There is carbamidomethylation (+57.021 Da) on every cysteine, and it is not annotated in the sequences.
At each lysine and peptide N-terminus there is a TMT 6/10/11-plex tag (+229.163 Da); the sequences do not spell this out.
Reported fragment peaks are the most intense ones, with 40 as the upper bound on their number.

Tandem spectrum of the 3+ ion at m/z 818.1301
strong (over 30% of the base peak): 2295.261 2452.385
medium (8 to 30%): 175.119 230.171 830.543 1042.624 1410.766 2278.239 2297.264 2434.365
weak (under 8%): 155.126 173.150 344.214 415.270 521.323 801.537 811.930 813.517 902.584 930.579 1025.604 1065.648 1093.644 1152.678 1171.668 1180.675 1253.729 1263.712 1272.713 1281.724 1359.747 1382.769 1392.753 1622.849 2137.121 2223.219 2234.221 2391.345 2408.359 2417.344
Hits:
1. NKQTYSTEPN(deam)NLKAR 99%
Molecular formula: C98[13C]12H181N26[15N]3O33
Calculated monoisotopic mass: 2451.3690 Da
Precursor mass error: -0.2 ppm
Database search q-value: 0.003
Source protein: Large ribosomal subunit protein eL28 (RPL28, P46779)
Position in protein: 21-35
Organism: Homo sapiens
Measured neutral mass: 2451.368 Da
Order not shown by the fragments: K2-Q3, P9-N10, N11-A14
Peak assignments:
175.12: y1
230.17: intact tag
344.21: b1
415.27: b3(2+)
801.54: a3
811.93: b10(2+)
813.52: y5-NH3
830.54: y5
902.58: a4
930.58: b4
1025.60: y7-NH3
1042.62: y7
1065.65: a5
1093.64: b5
1152.68: a6
1171.67: y8
1180.68: b6
1253.73: a7
1263.71: b7-H2O
1272.71: y9
1281.72: b7
1359.75: y10
1382.77: a8
1392.75: b8-H2O
1410.77: b8
1622.85: b10
2452.39: parent

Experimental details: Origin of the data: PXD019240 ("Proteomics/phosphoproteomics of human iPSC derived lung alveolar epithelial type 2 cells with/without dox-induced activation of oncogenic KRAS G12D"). The sample was taken from Homo sapiens. Recorded for this sample: strain: iPSC line with NKX2-1 GFP and SFTPC tdTomato reporters; material: iPSC-derived alveolar epithelial type 2 cells; genotype: doxycycline-inducible KRAS G12D in AAVS1; extract: whole proteome; tmt mix: doxycycline vs vehicle. The digesting enzyme was trypsin. Acquisition was done on Q Exactive HF-X. These are deconvoluted peaks, so an ion of higher charge, the precursor included, can appear at its 1+ m/z.